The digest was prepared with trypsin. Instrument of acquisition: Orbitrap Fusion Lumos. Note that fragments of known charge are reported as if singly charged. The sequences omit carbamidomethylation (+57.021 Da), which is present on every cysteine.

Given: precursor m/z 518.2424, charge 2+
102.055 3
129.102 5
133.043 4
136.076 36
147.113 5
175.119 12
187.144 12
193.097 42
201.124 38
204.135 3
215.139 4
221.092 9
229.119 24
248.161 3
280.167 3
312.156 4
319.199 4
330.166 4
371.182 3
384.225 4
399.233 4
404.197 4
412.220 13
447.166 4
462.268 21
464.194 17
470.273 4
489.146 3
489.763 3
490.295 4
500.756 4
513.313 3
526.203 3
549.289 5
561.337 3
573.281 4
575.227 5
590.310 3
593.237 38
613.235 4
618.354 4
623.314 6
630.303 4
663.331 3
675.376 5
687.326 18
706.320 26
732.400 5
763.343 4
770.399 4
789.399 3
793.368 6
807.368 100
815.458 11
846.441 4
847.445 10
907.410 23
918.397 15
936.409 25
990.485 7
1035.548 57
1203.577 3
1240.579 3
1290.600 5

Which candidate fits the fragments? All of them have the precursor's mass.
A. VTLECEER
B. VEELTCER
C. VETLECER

Choose C, VETLECER. Matched fragment ions of the b and y series: 4 for A, 5 for B and 8 for C.

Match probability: 0.99
Ion assignments: 175.119 [y1] | 464.194 [y3] | 593.237 [y4] | 706.320 [y5] | 807.368 [y6] | 936.409 [y7] | 229.119 [b2] | 330.166 [b3] | 447.166 [y3-NH3] | 575.227 [y4-H2O] | 918.397 [y7-H2O] | 312.156 [b3-H2O] | 201.124 [a2] | 187.144 [int. TL-CO] | 215.139 [int. TL] | 102.055 [Imm-E] | 133.043 [Imm-C(cam)]